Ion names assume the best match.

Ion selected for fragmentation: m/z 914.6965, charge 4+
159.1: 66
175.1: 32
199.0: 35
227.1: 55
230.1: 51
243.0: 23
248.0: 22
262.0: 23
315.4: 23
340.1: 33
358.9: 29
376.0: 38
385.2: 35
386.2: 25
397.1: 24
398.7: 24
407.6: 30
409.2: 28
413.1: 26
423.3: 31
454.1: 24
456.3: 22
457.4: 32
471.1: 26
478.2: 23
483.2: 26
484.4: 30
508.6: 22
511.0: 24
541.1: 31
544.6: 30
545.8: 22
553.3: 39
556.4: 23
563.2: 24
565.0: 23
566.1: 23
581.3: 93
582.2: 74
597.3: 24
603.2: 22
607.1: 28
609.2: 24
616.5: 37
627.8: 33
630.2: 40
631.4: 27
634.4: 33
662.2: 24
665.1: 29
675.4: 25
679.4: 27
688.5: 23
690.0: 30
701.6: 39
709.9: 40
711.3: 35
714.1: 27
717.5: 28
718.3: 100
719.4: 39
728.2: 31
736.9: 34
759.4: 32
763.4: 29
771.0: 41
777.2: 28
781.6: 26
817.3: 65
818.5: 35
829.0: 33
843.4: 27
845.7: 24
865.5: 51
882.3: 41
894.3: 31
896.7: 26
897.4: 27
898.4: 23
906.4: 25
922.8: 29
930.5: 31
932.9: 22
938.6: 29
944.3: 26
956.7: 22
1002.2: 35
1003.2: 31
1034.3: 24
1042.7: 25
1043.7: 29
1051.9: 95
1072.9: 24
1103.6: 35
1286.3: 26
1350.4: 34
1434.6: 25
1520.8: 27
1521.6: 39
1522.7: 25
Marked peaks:
159.1 → imm. W
175.1 → y1
385.2 → y3
397.1 → b1
483.2 → b3-H3PO4
484.4 → y4
553.3 → a3
563.2 → b3-H2O or y5-H2O
581.3 → y5
701.6 → y19+++
717.5 → y13++
718.3 → y6
719.4 → y6 13C
728.2 → b4
817.3 → y7
818.5 → y7 13C
882.3 → y16++
894.3 → b6-H2O
930.5 → y8
938.6 → y17++
1042.7 → y19-H2O++
1051.9 → y19++
1520.8 → y14
Match: (+229.16)-S(+79.97)PSM(+15.99)PSLNQTWPELNQSSEDTAIVHPVPIR 0.80; or (+229.16)-SPS(+79.97)M(+15.99)PSLNQTWPELNQSSEDTAIVHPVPIR 0.20
Positional isomers that this scan does not fully resolve.
Measured neutral mass: 3654.757 Da

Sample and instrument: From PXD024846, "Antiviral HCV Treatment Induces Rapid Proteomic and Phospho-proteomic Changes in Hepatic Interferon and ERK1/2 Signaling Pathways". The biological material was derived from Homo sapiens. Experimental condition: material: liver biopsy; clinical group: chronic hepatitis C virus infection; treatment: before and after direct-acting antiviral therapy mixed in TMT plex. Acquired on Orbitrap Fusion. Fragments were measured at unit resolution, so match them within 0.5 m/z.